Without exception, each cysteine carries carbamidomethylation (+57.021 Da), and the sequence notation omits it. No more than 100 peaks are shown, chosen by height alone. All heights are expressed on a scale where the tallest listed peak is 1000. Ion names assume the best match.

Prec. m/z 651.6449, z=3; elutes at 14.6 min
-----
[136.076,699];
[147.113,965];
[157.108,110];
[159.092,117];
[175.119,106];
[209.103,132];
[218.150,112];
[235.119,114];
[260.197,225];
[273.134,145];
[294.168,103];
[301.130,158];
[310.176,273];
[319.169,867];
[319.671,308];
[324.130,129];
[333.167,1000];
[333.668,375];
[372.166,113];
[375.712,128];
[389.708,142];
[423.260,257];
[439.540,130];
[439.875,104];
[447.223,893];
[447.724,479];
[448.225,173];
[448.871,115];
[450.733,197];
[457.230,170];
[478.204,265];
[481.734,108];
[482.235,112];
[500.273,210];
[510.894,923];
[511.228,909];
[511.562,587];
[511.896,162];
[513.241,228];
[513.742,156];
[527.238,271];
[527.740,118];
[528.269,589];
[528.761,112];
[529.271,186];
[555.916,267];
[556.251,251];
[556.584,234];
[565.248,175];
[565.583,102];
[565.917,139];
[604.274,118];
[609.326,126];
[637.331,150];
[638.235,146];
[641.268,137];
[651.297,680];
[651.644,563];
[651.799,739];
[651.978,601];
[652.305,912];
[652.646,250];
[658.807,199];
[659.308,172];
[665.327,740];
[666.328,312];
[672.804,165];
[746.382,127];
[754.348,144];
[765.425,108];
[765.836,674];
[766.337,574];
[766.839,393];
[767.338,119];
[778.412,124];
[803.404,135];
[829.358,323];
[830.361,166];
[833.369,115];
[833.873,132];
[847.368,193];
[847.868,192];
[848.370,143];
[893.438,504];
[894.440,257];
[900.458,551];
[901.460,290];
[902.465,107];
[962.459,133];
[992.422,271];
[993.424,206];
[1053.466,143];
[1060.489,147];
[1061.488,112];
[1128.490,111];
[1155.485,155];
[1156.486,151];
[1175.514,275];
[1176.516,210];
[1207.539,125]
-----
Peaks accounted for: 136.08 is Imm-Y, 147.11 is y1, 209.10 is int(AH), 260.20 is y2, 273.13 is int(HY-CO), 294.17 is b2, 301.13 is int(HY), 324.13 is int(HAD), 333.17 is b5^2, 333.67 is b5^2+i, 372.17 is int(HYA), 389.71 is b6^2, 423.26 is y3, 447.22 is b7^2, 447.72 is b7^2+i, 448.23 is b7^2+2i, 450.73 is y8^2, 457.23 is b3, 478.20 is int(PGHAD), 500.27 is a4, 527.24 is b8^2, 527.74 is b8^2+i, 528.27 is b4, 529.27 is b4+i, 604.27 is b10^2, 609.33 is y5, 637.33 is a5, 641.27 is int(PGHADY), 651.64 is prec^3, 651.98 is prec^3+i, 665.33 is b5, 666.33 is b5+i, 672.80 is b11^2, 746.38 is y6, 765.84 is b13^2, 766.34 is b13^2+i, 766.84 is b13^2+2i, 767.34 is b13^2+3i, 778.41 is b6, 803.40 is y7, 847.37 is b14^2, 847.87 is b14^2+i, 848.37 is b14^2+2i, 893.44 is b7, 894.44 is b7+i, 900.46 is y8, 901.46 is y8+i, 902.47 is y8+2i, 1053.47 is b8, 1060.49 is y9, 1061.49 is y9+i, 1175.51 is y10, 1176.52 is y10+i, 1207.54 is b10
Candidate: RHYAHIDCPGHADYIK, almost certain
Modified residues: only the fixed ones | Matched intensity: 57% | Order taken from the database: R1-H2, A12-D13

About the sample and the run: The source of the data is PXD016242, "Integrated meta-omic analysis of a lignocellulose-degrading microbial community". Sample conditions: organism: SEM1b microbial consortium (Ruminiclostridium thermocellum, Coprothermobacter proteolyticus, Methanothermobacter thermautotrophicus and others); material: cells from culture; medium: spruce cellulose medium; time: 23 h. Cleaved with trypsin. Measured on Q Exactive (HCD).